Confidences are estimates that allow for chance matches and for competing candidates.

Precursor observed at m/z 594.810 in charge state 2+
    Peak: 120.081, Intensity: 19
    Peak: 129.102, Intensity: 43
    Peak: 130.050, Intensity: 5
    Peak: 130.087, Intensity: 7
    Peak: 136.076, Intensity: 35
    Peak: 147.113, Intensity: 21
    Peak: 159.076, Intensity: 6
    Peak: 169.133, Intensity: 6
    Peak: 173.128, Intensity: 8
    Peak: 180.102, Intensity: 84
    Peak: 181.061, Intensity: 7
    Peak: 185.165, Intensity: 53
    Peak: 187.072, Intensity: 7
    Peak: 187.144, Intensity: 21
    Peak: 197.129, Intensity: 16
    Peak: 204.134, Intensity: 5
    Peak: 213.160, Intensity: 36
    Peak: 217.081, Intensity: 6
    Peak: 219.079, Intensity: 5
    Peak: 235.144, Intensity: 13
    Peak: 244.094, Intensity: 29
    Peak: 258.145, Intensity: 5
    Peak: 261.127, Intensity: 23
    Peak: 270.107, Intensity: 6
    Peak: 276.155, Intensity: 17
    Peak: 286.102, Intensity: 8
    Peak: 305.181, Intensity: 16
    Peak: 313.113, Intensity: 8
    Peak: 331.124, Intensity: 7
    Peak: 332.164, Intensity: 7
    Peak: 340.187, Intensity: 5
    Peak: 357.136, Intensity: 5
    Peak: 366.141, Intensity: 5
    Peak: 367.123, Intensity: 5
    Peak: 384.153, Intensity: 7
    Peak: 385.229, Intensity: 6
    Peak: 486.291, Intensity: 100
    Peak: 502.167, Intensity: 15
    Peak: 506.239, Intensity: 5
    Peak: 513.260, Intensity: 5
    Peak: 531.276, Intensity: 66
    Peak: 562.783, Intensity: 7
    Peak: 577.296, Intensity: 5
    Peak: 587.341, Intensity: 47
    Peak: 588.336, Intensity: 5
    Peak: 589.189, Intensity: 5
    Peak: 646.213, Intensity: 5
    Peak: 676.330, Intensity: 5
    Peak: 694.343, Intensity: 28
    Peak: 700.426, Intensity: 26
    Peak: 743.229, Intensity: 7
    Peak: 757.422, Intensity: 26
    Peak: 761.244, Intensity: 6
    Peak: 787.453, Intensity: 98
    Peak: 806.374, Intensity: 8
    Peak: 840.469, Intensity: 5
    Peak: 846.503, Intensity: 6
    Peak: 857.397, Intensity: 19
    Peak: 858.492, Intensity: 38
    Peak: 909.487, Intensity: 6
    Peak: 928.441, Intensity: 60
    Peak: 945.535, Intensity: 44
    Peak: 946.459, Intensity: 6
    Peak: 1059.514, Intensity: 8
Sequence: GGESASITPLEK
Estimated probability: 99%
Next best: none
Chemical formula: C50H85N13O20
Monoisotopic mass: 1187.6034 Da
Measured neutral mass: 1187.605 Da
Cleavage: one end was not made by the enzyme
Ions assigned: 147.113 y(1), 276.155 y(2), 486.291 y(4), 587.341 y(5), 700.426 y(6), 787.453 y(7), 858.492 y(8), 945.535 y(9), 244.094 b(3), 331.124 b(4), 129.102 y(1)-H2O, 130.087 y(1)-NH3, 258.145 y(2)-H2O, 385.229 y(7)-H2O++, 313.113 b(4)-H2O, 384.153 b(5)-H2O, 340.187 internal PLE

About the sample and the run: The protease used was trypsin. Precursor fragmentation: HCD.